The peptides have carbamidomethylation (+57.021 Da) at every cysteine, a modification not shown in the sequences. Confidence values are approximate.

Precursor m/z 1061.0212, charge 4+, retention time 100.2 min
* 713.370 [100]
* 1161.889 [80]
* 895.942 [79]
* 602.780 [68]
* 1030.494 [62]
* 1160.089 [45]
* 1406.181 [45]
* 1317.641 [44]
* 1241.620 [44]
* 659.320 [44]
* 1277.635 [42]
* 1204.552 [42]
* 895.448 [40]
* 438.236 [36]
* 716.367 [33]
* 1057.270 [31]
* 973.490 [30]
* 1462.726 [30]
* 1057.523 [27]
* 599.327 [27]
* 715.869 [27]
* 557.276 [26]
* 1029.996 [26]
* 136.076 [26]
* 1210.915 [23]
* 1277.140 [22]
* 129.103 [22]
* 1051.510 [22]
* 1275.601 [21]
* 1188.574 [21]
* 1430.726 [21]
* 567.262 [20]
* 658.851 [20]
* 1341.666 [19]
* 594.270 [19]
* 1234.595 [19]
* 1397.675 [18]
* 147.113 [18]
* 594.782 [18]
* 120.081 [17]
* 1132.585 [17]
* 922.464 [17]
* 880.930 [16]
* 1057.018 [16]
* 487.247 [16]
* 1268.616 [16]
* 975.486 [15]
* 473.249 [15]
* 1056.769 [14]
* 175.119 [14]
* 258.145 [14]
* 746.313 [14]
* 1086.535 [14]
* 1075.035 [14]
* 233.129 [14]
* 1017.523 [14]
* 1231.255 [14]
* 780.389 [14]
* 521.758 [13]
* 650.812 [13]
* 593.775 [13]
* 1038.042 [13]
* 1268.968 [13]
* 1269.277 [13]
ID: RNGTGINPYCALIEEAYGLDKIEFLQSHENQEIYQK (0.99)
Chemical formula: C187H286N50O61S | Error: +0.5 ppm | Bonds covered: 19 of 35 | From protein: Importin subunit alpha-5 (KPNA1, P52294) | Location: 460-495 | Precursor neutral mass: 4240.056 Da | Order taken from the database: R1-I6, P8-Y9, G18-L19, K21-Q26, N30-I33, Y34-Q35
Labelled peaks:
* 713.370 [100] b7
* 1161.889 [80] unknown
* 895.942 [79] unknown
* 602.780 [68] b11^2
* 1030.494 [62] unknown
* 1160.089 [45] y19^2
* 1406.181 [45] y23^2
* 1317.641 [44] b12
* 1241.620 [44] y20^2
* 659.320 [44] b12^2
* 1277.635 [42] y21^2 isotope
* 1204.552 [42] b11
* 895.448 [40] unknown
* 438.236 [36] y3
* 716.367 [33] b13^2 isotope
* 1057.270 [31] precursor-NH3^4 2nd isotope
* 973.490 [30] b9
* 1462.726 [30] y24^2
* 1057.523 [27] precursor-NH3^4 3rd isotope
* 599.327 [27] b6
* 715.869 [27] b13^2
* 557.276 [26] unknown
* 1029.996 [26] unknown
* 136.076 [26] immonium Y
* 1210.915 [23] unknown
* 1277.140 [22] y21^2
* 129.103 [22] y1-H2O
* 1051.510 [22] y8
* 1275.601 [21] y10
* 1188.574 [21] y9
* 1430.726 [21] b13
* 567.262 [20] b10^2
* 658.851 [20] unknown
* 1341.666 [19] y22^2
* 594.270 [19] b11-NH3^2
* 1234.595 [19] unknown
* 1397.675 [18] y23-NH3^2
* 147.113 [18] y1
* 594.782 [18] y9^2
* 120.081 [17] immonium F
* 1132.585 [17] unknown
* 922.464 [17] y7
* 880.930 [16] unknown
* 1057.018 [16] precursor-NH3^4 isotope
* 487.247 [16] b9^2
* 1268.616 [16] b33^3
* 975.486 [15] y24^3
* 473.249 [15] unknown
* 1056.769 [14] precursor-NH3^4
* 175.119 [14] unknown
* 258.145 [14] y2-NH3
* 746.313 [14] unknown
* 1086.535 [14] unknown
* 1075.035 [14] y17^2
* 233.129 [14] unknown
* 1017.523 [14] y16^2
* 1231.255 [14] unknown
* 780.389 [14] b14^2
* 521.758 [13] unknown
* 650.812 [13] b12-NH3^2
* 593.775 [13] b11-H2O^2
* 1038.042 [13] unknown
* 1268.968 [13] unknown
* 1269.277 [13] unknown

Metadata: Sample organism: Homo sapiens. Recorded for this sample: material: bladder tissue; method: LC-MS/MS, Q Exactive HF. Enzymatic digestion was performed using trypsin. Spectra were acquired by HCD fragmentation.